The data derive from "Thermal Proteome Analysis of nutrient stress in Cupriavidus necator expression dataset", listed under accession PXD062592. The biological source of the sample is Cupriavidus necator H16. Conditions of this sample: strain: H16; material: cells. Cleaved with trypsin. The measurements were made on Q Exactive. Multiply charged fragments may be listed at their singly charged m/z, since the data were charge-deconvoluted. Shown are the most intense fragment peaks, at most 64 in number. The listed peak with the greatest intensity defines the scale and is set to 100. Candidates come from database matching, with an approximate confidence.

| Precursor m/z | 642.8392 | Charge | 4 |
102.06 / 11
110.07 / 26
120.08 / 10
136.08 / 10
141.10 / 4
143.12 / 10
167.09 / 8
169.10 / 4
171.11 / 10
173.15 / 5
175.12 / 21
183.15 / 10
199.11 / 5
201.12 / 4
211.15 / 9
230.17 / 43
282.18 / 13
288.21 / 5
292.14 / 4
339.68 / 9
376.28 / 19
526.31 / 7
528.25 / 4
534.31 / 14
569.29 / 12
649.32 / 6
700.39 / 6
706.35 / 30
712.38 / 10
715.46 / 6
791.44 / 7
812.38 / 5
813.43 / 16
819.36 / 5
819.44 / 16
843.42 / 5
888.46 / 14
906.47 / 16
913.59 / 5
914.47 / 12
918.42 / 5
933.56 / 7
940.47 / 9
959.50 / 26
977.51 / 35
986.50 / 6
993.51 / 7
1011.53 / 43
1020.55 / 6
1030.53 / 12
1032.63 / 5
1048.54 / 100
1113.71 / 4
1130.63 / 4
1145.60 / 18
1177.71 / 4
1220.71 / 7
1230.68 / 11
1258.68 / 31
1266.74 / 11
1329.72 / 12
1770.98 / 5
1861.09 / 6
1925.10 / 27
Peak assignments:
  102.06 imm. E
  110.07 imm. H
  141.10 int AP-CO
  143.12 int AV-CO
  169.10 int AP
  171.11 int AV
  175.12 y1+
  183.15 int PL-CO
  199.11 int PT
  201.12 int LS
  211.15 int PL
  230.17 tag ion
  282.18 int APL
  288.21 y2+
  526.31 y4+
  569.29 b3+
  706.35 b4+
  712.38 y6+
  791.44 a5+
  813.43 y7+
  819.44 b5+
  888.46 b6-H2O+
  906.47 b6+
  914.47 y8+
  959.50 b7-H2O+
  977.51 b7+
  993.51 y9-H2O+
  1011.53 y9+
  1020.55 a8+
  1030.53 b8-H2O+
  1048.54 b8+
  1145.60 b9+
  1230.68 a10+
  1258.68 b10+
  1329.72 b11+
Peptide call: (+229.16)-SHDHLSAAPLAVEPTTGETHLR
Confidence: 0.99
Formula: C108[13C]4H179N32[15N]O36; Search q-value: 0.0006; From protein: Large ribosomal subunit protein bL32 (rpmF, Q0K8L7); Residues: 18-39; Observed mass: 2567.328 Da; Stretches of unproven order: S1-D3, V12-E13, G17-E18, T19-H20